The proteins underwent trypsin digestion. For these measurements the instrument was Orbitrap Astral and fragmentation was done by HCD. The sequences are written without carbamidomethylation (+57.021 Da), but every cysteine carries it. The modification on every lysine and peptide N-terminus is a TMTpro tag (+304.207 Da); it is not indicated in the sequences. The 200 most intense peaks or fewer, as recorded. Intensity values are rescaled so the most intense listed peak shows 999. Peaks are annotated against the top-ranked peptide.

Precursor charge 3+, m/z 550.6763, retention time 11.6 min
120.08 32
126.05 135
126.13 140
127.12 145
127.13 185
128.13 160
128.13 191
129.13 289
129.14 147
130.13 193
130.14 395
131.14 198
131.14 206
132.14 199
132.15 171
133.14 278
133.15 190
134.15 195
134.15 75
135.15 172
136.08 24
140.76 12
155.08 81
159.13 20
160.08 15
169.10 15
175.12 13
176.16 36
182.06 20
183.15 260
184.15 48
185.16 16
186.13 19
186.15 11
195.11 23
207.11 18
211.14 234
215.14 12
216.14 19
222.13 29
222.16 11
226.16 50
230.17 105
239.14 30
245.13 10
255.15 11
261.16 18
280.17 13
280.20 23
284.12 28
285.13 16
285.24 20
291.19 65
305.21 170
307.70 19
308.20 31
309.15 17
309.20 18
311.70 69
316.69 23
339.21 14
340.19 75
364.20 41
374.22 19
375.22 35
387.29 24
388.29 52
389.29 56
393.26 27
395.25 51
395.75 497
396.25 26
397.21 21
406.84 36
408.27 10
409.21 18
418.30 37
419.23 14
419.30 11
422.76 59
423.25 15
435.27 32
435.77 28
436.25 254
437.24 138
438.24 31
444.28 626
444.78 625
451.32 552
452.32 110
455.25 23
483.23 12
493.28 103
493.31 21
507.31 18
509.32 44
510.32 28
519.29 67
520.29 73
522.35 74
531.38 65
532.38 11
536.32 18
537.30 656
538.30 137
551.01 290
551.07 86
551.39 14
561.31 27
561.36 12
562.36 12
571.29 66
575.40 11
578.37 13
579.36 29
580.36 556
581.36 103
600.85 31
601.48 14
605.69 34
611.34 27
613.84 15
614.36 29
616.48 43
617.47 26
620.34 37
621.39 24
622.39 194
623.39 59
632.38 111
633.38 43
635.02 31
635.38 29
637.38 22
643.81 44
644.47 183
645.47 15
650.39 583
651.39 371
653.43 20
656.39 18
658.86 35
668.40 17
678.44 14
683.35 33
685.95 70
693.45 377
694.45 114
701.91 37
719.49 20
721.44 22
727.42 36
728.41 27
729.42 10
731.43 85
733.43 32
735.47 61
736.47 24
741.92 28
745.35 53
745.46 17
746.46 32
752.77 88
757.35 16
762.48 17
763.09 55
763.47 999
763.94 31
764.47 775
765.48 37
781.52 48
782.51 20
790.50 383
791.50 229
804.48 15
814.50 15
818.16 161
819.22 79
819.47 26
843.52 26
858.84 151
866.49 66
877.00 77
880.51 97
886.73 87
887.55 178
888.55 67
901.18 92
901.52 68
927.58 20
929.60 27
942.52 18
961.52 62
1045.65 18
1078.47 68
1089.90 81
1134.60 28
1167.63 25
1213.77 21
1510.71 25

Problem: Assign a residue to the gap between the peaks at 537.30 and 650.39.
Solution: It works out to 113.09, which fits leucine or isoleucine (L/I) (residue mass 113.08).

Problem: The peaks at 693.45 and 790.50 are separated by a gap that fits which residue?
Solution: Gap 97.05: proline (P), residue mass 97.05.

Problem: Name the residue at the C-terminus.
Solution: Residue: lysine (K).

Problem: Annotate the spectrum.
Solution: 126.13 = reporter ion | 127.12 = reporter ion | 127.13 = reporter ion | 128.13 = reporter ion | 128.13 = reporter ion | 129.13 = reporter ion | 129.14 = reporter ion | 130.13 = reporter ion | 130.14 = reporter ion | 131.14 = reporter ion | 131.14 = reporter ion | 132.14 = reporter ion | 132.15 = reporter ion | 133.14 = reporter ion | 133.15 = reporter ion | 134.15 = reporter ion | 134.15 = reporter ion | 135.15 = reporter ion | 183.15 = internal LP-CO | 184.15 = internal LP-CO 13C | 185.16 = internal LP-CO 13C2 | 195.11 = internal PP | 211.14 = internal LP | 215.14 = internal TI | 226.16 = y1²⁺ | 305.21 = cleaved tag | 308.20 = internal LPP | 395.75 = y4²⁺ | 396.25 = y4²⁺ 13C | 435.27 = y5-H2O²⁺ | 435.77 = y5-H2O²⁺ 13C | 436.25 = b1 | 437.24 = internal PPLE | 438.24 = internal PPLE 13C | 444.28 = y5²⁺ | 444.78 = y5²⁺ 13C | 451.32 = y1 | 452.32 = y1 13C | 519.29 = b2-H2O | 537.30 = b2 | 538.30 = b2 13C | 580.36 = y2 | 581.36 = y2 13C | 622.39 = a3 | 632.38 = b3-H2O | 633.38 = b3-H2O 13C | 650.39 = b3 | 651.39 = b3 13C | 693.45 = y3 | 694.45 = y3 13C | 735.47 = a4 | 736.47 = a4 13C | 745.46 = b4-H2O | 763.47 = b4 | 764.47 = b4 13C | 765.48 = b4 13C2 | 790.50 = y4 | 791.50 = y4 13C | 887.55 = y5 | 888.55 = y5 13C

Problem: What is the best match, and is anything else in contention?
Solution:
1) MTILPPLEK | very high

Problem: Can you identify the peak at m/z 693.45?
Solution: At m/z 693.45 the ion is y3, which denotes the last 3 residues (LEK), charge 1+.

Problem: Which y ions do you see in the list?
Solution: y1, y2, y3, y4 and y5.

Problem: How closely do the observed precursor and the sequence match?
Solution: With a calculated m/z of 550.6767, the error comes to -0.7 ppm.